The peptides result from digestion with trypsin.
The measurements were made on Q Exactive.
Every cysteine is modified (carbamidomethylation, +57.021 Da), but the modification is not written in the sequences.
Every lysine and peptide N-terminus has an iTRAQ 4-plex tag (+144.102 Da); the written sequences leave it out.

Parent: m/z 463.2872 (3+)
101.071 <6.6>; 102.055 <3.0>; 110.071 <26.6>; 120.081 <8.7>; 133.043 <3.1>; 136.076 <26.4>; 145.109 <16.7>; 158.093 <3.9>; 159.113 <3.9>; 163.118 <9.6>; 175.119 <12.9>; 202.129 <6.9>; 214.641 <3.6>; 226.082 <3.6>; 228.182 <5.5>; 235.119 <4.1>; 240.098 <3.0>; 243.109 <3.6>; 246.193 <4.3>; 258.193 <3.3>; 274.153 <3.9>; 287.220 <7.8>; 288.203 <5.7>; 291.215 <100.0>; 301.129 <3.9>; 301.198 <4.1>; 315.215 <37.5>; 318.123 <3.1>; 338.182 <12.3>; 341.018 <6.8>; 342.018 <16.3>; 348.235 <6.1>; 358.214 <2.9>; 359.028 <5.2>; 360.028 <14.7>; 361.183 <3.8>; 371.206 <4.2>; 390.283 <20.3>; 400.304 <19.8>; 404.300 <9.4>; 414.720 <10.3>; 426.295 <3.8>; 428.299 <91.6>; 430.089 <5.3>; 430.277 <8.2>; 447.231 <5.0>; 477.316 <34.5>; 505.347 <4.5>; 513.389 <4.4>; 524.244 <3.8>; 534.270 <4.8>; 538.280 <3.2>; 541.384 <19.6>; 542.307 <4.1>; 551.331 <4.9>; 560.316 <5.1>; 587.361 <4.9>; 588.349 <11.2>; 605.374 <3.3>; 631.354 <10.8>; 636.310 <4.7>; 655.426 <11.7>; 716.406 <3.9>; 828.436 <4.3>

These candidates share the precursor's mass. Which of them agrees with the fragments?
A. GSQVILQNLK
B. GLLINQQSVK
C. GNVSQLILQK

GLLINQQSVK, labeled B. Number of matched b and y ions: 3 for A, 9 for B and 2 for C.

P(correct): 0.99
Peak annotations:
| m/z | ion |
|---|---|
| 101.071 | immonium Q |
| 145.109 | tag ion |
| 202.129 | b1+ |
| 243.109 | internal NQ |
| 287.220 | a2+ |
| 291.215 | y1+ |
| 315.215 | b2+ |
| 358.214 | y5-H2O++ |
| 390.283 | y2+ |
| 400.304 | a3+ |
| 428.299 | b3+ |
| 477.316 | y3+ |
| 513.389 | a4+ |
| 541.384 | b4+ |
| 587.361 | y4-H2O+ |
| 588.349 | y4-NH3+ |
| 605.374 | y4+ |
| 655.426 | b5+ |
| 716.406 | y5-NH3+ |